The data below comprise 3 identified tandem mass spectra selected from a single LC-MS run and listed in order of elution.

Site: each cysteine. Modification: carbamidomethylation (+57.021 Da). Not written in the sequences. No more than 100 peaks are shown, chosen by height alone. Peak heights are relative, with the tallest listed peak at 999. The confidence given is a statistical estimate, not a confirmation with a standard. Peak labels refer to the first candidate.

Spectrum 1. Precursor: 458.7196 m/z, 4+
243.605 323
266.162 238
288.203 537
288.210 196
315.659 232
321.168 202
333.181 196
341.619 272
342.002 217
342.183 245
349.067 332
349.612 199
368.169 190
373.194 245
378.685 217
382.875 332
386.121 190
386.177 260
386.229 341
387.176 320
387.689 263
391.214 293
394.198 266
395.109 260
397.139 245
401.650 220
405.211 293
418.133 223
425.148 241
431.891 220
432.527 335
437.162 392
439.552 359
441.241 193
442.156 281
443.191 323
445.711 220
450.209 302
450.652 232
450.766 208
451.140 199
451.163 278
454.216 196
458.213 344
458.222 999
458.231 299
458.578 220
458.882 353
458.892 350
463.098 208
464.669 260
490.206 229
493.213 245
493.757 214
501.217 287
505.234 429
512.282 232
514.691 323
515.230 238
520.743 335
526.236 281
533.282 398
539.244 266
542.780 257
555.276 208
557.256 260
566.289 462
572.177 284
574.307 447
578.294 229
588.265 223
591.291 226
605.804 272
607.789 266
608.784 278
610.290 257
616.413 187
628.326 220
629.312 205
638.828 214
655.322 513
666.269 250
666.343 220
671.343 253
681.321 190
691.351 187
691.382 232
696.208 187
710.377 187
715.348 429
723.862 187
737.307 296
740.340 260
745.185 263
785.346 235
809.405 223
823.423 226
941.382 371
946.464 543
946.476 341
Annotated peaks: 288.203 [y2], 566.289 [y4], 681.321 [y5], 809.405 [y6], 405.211 [y6 2+], 946.476 [y7], 655.322 [y10 2+], 386.177 [b3], 715.348 [y11-NH3 2+], 368.169 [b3-H2O], 505.234 [b4-H2O], 454.216 [prec-H2O 4+]
Matches:
1. TFHHPEHHKDYDLR	near certain
Elemental formula: C82H114N26O23; Precursor error: -3.1 ppm; Matched intensity: 15%; Order taken from the database: T1-H3, P5-H7, Y11-D12, L13-R14

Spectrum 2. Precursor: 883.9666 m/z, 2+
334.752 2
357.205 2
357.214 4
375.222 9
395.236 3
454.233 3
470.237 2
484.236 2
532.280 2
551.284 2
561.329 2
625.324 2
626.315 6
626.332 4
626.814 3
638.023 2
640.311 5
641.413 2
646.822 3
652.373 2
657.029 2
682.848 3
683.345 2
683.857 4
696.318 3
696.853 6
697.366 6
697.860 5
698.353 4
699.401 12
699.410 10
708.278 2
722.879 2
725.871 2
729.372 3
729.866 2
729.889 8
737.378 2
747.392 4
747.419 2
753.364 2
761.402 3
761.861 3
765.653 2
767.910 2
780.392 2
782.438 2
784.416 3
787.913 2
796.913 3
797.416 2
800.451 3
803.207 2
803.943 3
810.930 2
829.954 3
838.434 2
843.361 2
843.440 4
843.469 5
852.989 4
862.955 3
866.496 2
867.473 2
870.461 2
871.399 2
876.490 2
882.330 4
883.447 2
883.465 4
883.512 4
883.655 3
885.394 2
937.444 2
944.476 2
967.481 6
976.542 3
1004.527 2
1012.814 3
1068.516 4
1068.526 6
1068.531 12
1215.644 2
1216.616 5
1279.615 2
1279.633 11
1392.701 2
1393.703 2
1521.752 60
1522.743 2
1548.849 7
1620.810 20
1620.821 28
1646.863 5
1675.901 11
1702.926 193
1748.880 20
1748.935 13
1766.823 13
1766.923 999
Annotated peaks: 375.222 [y3], 699.401 [y6], 800.451 [y7], 1548.849 [y13], 625.324 [b5], 967.481 [b8], 1068.531 [b9], 1279.633 [b11], 640.311 [b11 2+], 1392.701 [b12], 696.853 [b12 2+], 1521.752 [b13], 1620.821 [b14], 357.214 [y3-H2O], 782.438 [y7-H2O], 561.329 [b5-CH4SO], 1004.527 [b9-CH4SO], 1766.923 [prec], 1393.703 [b12 isotope], 1522.743 [b13 isotope]
Matches:
1. AM[Oxidation]IHRVENTPNIEVK	very likely
Elemental formula: C75H127N23O24S; Precursor error: +2.3 ppm; Matched intensity: 71%; Order taken from the database: A1-M2, I3-R5, V6-N8, P10-N11

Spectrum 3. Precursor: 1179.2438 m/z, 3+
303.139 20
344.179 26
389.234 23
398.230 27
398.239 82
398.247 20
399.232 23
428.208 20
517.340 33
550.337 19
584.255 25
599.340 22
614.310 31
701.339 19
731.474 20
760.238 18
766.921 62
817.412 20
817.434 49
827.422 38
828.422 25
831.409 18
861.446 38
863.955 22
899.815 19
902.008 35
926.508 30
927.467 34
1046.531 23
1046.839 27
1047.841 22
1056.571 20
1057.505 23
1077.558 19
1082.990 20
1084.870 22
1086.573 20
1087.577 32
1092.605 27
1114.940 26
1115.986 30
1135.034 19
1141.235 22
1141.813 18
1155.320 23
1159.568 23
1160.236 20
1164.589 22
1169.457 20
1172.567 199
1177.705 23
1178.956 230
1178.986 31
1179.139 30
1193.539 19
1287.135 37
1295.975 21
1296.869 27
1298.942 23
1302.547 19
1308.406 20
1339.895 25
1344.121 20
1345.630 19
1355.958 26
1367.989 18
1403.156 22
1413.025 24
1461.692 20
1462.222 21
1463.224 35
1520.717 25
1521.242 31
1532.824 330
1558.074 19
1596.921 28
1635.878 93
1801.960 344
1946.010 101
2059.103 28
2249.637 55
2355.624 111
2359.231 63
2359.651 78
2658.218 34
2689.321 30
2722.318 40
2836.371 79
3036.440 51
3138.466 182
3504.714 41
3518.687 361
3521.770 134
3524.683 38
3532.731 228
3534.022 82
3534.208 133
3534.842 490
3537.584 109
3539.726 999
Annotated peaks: 389.234 [y3], 517.340 [y4], 731.474 [y6], 1532.824 [y13], 766.921 [y13 2+], 817.434 [y14 2+], 1801.960 [y16], 1946.010 [y18], 2059.103 [y19], 1287.135 [y24 2+], 1461.692 [y27 2+], 3138.466 [y29], 1160.236 [y32 3+], 398.239 [b4], 614.310 [b6], 701.339 [b7], 2658.218 [b26], 1164.589 [y22-NH3 2+], 584.255 [int PEEVE]
Matches:
1. GNLITDSFDNNGDNLGSPATPEEVEAFLTKLEK	very likely
Elemental formula: C153H239N39O57; Precursor error: +2.6 ppm; Matched intensity: 22%; Order taken from the database: N2-I4, T5-D6, F8-D9, N10-N14, G16-S17, P18-A19, P21-A26, L28-T29, L31-K33

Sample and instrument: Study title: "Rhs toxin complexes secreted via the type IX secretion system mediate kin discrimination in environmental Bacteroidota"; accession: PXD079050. Sampled organism(s): Chryseobacterium nematophagum. Sample conditions: material: culture supernatant (secreted proteins); time: overnight culture; extract: TCA precipitation. Proteins were subjected to digestion with trypsin. Mass spectrometer: timsTOF HT.